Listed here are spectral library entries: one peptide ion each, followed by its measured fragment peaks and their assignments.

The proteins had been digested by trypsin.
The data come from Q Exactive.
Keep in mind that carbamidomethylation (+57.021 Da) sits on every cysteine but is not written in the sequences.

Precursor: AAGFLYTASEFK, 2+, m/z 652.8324
110.072 = 0.049
115.087 = 0.353 <a2>
120.082 = 1.000 <Imm-F>
129.103 = 0.228 <y1-H2O>
130.087 = 0.090 <y1-NH3>
136.076 = 0.229 <Imm-Y>
143.082 = 0.350 <b2>
147.113 = 0.154 <y1>
155.082 = 0.043 <int TA-H2O>
173.093 = 0.038 <int TA>
175.119 = 0.043
177.103 = 0.329 <int GF-CO>
187.145 = 0.049
195.077 = 0.069
200.103 = 0.342 <b3>
203.103 = 0.112
205.097 = 0.135 <int GF>
213.088 = 0.131
217.082 = 0.054 <int SE>
217.135 = 0.044
218.150 = 0.034
233.166 = 0.077 <int FL-CO>
237.124 = 0.039 <int YT-CO>
242.113 = 0.050
244.094 = 0.037
245.129 = 0.068
247.108 = 0.069 <int YT-H2O>
249.161 = 0.065
261.161 = 0.037 <int FL>
265.118 = 0.053 <int YT>
268.165 = 0.038
270.109 = 0.049
276.135 = 0.102 <int AGF>
276.170 = 0.038 <y2-H2O>
277.157 = 0.047 <y2-NH3>
279.134 = 0.042
289.188 = 0.078
294.146 = 0.035
294.181 = 0.302 <y2>
302.152 = 0.050
312.157 = 0.081
315.130 = 0.048
318.145 = 0.057
318.182 = 0.071 <int GFL>
319.178 = 0.243 <a4>
347.172 = 0.060 <b4>
357.178 = 0.041
360.192 = 0.042
364.150 = 0.041 <int SEF>
369.178 = 0.040
371.157 = 0.051
405.219 = 0.078 <y3-H2O>
423.224 = 0.050 <y3>
436.260 = 0.058
446.243 = 0.042
510.258 = 0.183 <y4>
581.295 = 0.140 <y5>
629.295 = 0.037
682.342 = 0.280 <y6>
845.407 = 0.394 <y7>
863.468 = 0.095
958.488 = 0.204 <y8>
976.541 = 0.037
1162.568 = 0.066
P(correct): 0.99

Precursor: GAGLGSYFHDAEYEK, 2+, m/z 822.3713
101.071 = 0.415 <a2>
102.056 = 0.133 <Imm-E>
110.072 = 0.633 <Imm-H>
112.076 = 0.093
120.081 = 0.078 <Imm-F>
129.066 = 0.435 <b2>
129.102 = 0.585 <y1-H2O>
130.086 = 0.473 <y1-NH3>
136.076 = 0.959 <Imm-Y>
141.066 = 0.152
143.118 = 0.520 <int GL-CO>
147.113 = 0.628 <y1>
159.092 = 0.076
169.134 = 0.115
171.113 = 0.208 <int GL>
186.087 = 1.000 <b3>
197.129 = 0.187
228.134 = 0.144 <int GLG>
240.135 = 0.170
243.110 = 0.119
247.109 = 0.061
253.093 = 0.320 <int HD>
254.150 = 0.132
258.145 = 0.567 <y2-H2O>
265.119 = 0.085 <int EY-CO>
271.177 = 0.395
276.156 = 0.266 <y2>
285.135 = 0.151 <int FH>
293.114 = 0.132 <int EY>
311.172 = 0.067
316.114 = 0.110 <int DAE>
324.132 = 0.108 <int HDA>
328.198 = 0.072
400.162 = 0.195 <int FHD>
439.221 = 0.332 <y3>
453.174 = 0.230 <int HDAE>
563.223 = 0.062 <int YFHD>
568.259 = 0.062 <y4>
600.243 = 0.183
601.254 = 0.079 <y9²⁺>
616.236 = 0.087
639.299 = 0.397 <y5>
707.278 = 0.260
745.283 = 0.097
754.324 = 0.447 <y6>
758.335 = 0.063 <y13²⁺>
763.303 = 0.186
778.312 = 0.171
890.412 = 0.064 <b9>
891.386 = 0.470 <y7>
892.374 = 0.208
907.355 = 0.346
1005.424 = 0.073 <b10>
1038.446 = 0.516 <y8>
1071.425 = 0.055
1077.452 = 0.079
1201.505 = 0.146 <y9>
1205.504 = 0.064 <b12>
1206.542 = 0.057
1327.542 = 0.079 <y11-H2O>
1345.560 = 0.093 <y11>
1345.586 = 0.621
1347.560 = 0.073
1626.807 = 0.068
P(correct): 0.99

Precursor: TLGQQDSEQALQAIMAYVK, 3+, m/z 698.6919
101.070 = 0.919 <Imm-Q>
102.056 = 0.339 <Imm-E>
104.053 = 0.193 <Imm-M>
110.072 = 0.168
120.081 = 0.644
129.067 = 0.116
129.103 = 0.594 <y1-H2O>
130.087 = 0.294 <y1-NH3>
133.086 = 0.164
136.076 = 0.703 <Imm-Y>
141.066 = 0.188
145.097 = 0.080
147.113 = 0.514 <y1>
155.082 = 0.167
157.134 = 0.278 <int AL-CO>
159.077 = 0.114
159.092 = 0.256
175.119 = 0.116
185.129 = 0.124 <int AL>
186.088 = 0.174 <int GQ>
187.071 = 0.179
187.144 = 1.000 <a2>
199.072 = 0.195 <int SE-H2O>
199.181 = 0.121
200.103 = 0.292 <int QA>
201.123 = 0.147
213.087 = 0.094
215.140 = 0.503 <b2>
217.082 = 0.158 <int SE>
240.099 = 0.092 <int EQ-H2O>
242.150 = 0.169 <int LQ>
244.094 = 0.115 <int QD>
246.181 = 0.413 <y2>
258.108 = 0.084 <int EQ>
270.107 = 0.077
296.162 = 0.079
299.172 = 0.157 <int LGQ>
313.187 = 0.225 <int QAL>
316.169 = 0.358 <int AIM>
343.209 = 0.155
351.204 = 0.084
366.148 = 0.213 <int MAY>
387.206 = 0.091 <int AIMA>
409.245 = 0.244 <y3>
427.202 = 0.101
430.190 = 0.116
443.985 = 0.104
444.042 = 0.076
480.283 = 0.246 <y4>
498.238 = 0.321
611.322 = 0.404 <y5>
643.303 = 0.153 <b6>
724.406 = 0.316 <y6>
795.445 = 0.457 <y7>
859.367 = 0.095
896.376 = 0.074
906.490 = 0.090
923.501 = 0.206 <y8>
1009.465 = 0.074
1040.482 = 0.079
1212.065 = 0.082
1567.413 = 0.076
1613.305 = 0.092
1772.146 = 0.091
P(correct): 0.99

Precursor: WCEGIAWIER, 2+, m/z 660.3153
101.071 = 0.084
102.055 = 0.092 <Imm-E>
104.053 = 0.034
110.072 = 0.061
112.061 = 0.038
120.081 = 0.626
129.103 = 0.205
130.065 = 0.250
130.086 = 0.033
132.081 = 0.167
133.043 = 0.072 <Imm-C(cam)>
136.076 = 0.123
147.113 = 0.099
156.081 = 0.113
159.092 = 1.000 <Imm-W>
170.060 = 0.418
173.129 = 0.033
175.119 = 0.326 <y1>
187.087 = 0.098
187.144 = 0.457
201.123 = 0.044
204.113 = 0.085
215.140 = 0.041
217.133 = 0.177
229.119 = 0.038
245.128 = 0.079
247.091 = 0.111
258.123 = 0.080 <int AW>
285.229 = 0.065
287.135 = 0.043 <y2-NH3>
302.095 = 0.109
302.150 = 0.058
304.162 = 0.082 <y2>
319.123 = 0.067 <a2>
330.089 = 0.039
332.229 = 0.094
347.112 = 0.098
400.219 = 0.040 <y3-NH3>
403.197 = 0.099
417.244 = 0.107 <y3>
447.256 = 0.151
477.157 = 0.049
507.236 = 0.065
510.233 = 0.035
534.240 = 0.048
558.287 = 0.039
576.298 = 0.049
603.325 = 0.210 <y4>
674.362 = 0.484 <y5>
707.349 = 0.084
762.344 = 0.073
786.414 = 0.039
787.438 = 0.056 <y6>
803.425 = 0.044
821.389 = 0.130
844.468 = 0.538 <y7>
904.469 = 0.144
955.480 = 0.045
956.501 = 0.094
973.509 = 0.637 <y8>
975.489 = 0.041
1003.532 = 0.036
1116.515 = 0.040 <y9-NH3>
1133.541 = 0.575 <y9>
P(correct): 0.99